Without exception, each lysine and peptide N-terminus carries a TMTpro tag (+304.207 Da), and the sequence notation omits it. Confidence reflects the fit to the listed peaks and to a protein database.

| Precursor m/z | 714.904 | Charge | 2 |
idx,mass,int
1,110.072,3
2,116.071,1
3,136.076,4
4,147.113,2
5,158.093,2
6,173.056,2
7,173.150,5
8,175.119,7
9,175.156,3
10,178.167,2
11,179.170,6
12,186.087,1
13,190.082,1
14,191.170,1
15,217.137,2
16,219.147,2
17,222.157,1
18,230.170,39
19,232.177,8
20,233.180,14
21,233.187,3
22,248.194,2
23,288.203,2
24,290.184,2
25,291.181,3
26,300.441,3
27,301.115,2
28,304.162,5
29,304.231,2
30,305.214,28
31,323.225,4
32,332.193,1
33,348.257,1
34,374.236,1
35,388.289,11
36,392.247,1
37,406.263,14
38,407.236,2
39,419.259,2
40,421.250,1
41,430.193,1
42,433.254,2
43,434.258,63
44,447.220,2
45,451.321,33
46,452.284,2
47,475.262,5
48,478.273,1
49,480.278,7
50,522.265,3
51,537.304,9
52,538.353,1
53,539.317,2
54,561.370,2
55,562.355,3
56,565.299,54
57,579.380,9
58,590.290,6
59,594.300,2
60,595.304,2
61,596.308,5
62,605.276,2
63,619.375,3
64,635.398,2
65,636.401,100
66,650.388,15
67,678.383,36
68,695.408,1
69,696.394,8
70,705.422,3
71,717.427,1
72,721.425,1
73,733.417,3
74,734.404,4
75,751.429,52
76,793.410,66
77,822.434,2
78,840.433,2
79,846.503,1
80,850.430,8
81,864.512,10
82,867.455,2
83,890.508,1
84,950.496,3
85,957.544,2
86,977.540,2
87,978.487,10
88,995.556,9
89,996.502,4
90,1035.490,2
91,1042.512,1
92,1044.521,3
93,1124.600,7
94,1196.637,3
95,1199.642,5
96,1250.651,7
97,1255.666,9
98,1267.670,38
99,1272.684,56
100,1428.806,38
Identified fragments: internal GQ-CO at 158.093 | internal DG at 173.056 | internal GQ at 186.087 | internal DGQ at 301.115 | cleaved tag at 305.214 | a1 at 406.263 | b1 at 434.258 | y1 at 451.321 | a2 at 537.304 | y2-H2O at 561.370 | y2-NH3 at 562.355 | b2 at 565.299 | y2 at 579.380 | y3-NH3 at 619.375 | y3 at 636.401 | a3 at 650.388 | b3 at 678.383 | y4-H2O at 733.417 | y4-NH3 at 734.404 | y4 at 751.429 | b4 at 793.410 | a5 at 822.434 | y5-H2O at 846.503 | b5 at 850.430 | y5 at 864.512 | a6 at 950.496 | y6-H2O at 977.540 | b6 at 978.487 | y6 at 995.556 | precursor at 1428.806
Best hit: EMLDGQK (prob. 0.65)
Observed mass: 1427.793 Da

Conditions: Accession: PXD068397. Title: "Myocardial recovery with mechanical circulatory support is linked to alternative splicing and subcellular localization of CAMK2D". Taxonomy: Homo sapiens. Proteolysis: trypsin. Spectra were acquired on Q Exactive HF-X. These are deconvoluted peaks, so an ion of higher charge, the precursor included, can appear at its 1+ m/z.